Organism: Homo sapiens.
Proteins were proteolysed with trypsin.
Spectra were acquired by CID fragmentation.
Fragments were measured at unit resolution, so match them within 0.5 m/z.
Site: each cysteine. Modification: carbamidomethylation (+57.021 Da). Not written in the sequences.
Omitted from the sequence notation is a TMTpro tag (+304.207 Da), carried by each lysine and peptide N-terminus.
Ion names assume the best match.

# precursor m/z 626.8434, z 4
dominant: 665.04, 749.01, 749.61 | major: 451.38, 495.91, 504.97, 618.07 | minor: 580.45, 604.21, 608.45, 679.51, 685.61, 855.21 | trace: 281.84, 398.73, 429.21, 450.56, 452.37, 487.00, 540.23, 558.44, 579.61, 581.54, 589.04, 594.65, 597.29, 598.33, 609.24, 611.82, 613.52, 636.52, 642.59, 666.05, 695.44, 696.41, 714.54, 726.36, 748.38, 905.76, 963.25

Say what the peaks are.
y1 at 451.38, y2 at 580.45, y3 at 695.44, y4++ at 398.73, y6++ at 504.97, y8++ at 589.04, b8++ at 608.45, b9++ at 665.04, b11++ at 749.01, b13++ at 855.21, b14++ at 905.76, b15++ at 963.25, y1 isotope at 452.37, y2 isotope at 581.54, y3 isotope at 696.41

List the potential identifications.
GLMELHMVLPAPDTDEK
P(correct): 99%

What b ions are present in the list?
b8, b9, b11, b13, b14 and b15.